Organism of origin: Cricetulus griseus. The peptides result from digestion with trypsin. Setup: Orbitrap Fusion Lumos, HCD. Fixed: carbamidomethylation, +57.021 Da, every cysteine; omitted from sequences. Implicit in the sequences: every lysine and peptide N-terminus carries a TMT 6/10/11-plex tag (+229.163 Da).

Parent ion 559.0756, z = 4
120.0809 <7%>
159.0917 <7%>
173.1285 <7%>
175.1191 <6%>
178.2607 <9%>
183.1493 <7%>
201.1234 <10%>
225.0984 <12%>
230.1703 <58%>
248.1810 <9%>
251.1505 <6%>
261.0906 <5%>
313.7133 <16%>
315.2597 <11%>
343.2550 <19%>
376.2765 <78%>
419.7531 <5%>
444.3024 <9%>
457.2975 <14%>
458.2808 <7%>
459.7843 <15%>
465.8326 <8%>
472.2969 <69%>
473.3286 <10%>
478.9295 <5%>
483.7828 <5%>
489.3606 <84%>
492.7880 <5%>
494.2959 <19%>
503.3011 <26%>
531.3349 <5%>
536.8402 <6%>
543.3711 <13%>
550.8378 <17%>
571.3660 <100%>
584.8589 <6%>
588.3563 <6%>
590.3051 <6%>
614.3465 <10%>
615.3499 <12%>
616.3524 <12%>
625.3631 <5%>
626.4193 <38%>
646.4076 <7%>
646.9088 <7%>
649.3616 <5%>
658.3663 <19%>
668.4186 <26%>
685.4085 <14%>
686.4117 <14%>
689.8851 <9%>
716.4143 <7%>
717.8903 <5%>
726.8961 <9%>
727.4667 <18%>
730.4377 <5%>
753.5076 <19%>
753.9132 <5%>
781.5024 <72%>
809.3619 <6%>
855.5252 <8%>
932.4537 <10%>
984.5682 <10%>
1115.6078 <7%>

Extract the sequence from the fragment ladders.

Converting the precursor at m/z 559.0756 (4+) to neutral mass gives 2232.273 Da.

y fragments, read from the C-terminus, starting with one water and one proton (19.018):
y1 376.2765: +357.2587 = K(+229.16)
y2 489.3606: +113.0841 = L/I
y3 626.4193: +137.0587 = H
y4 727.4667: +101.0474 = T
y5 855.5252: +128.0585 = Q
y6 984.5682: +129.0430 = E
y7 1115.6078: +131.0396 = M
From the last y ion to the whole peptide (MH+): 1117.67 = residues not identified by this step

For the b series, read from the N-terminus and start from a proton (1.007):
b1 343.2550: +342.2477 = L/I with the terminal +229.16
b2 472.2969: +129.0419 = E
b3 571.3660: +99.0691 = V
b4 668.4186: +97.0526 = P
b5 781.5024: +113.0838 = L/I

Given the precursor mass, the b ion at 781.5024 and the y ion at 1115.6078 break bonds that are 337.18 apart: residues not identified by this step

Together the steps give LEVPL[337.18]MEQTHLK, with each open stretch written as its mass. Any L could be I.

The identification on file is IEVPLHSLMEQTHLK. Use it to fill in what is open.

Gap 337.18 -> HSL (337.175)
Its calculated mass is 2232.271 Da, and the precursor gives 2232.273.

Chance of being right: 99%
Assigned peaks:
173.1285,int SL-28
201.1234,int SL
225.0984,int HS
230.1703,cleaved tag
251.1505,int LH
261.0906,int ME
313.7133,y3^2+
315.2597,a1
343.2550,b1
376.2765,y1
419.7531,y5-17^2+
444.3024,a2
459.7843,b6^2+
472.2969,b2
483.7828,y6-18^2+
489.3606,y2
492.7880,y6^2+
494.2959,b7-18^2+
503.3011,b7^2+
543.3711,a3
550.8378,b8-18^2+
571.3660,b3
616.3524,b9-18^2+
625.3631,b9^2+
626.4193,y3
649.3616,y9-18^2+
658.3663,y9^2+
668.4186,b4
689.8851,b10^2+
717.8903,y10-18^2+
726.8961,y10^2+
727.4667,y4
753.5076,a5
753.9132,b11^2+
781.5024,b5
855.5252,y5
984.5682,y6
1115.6078,y7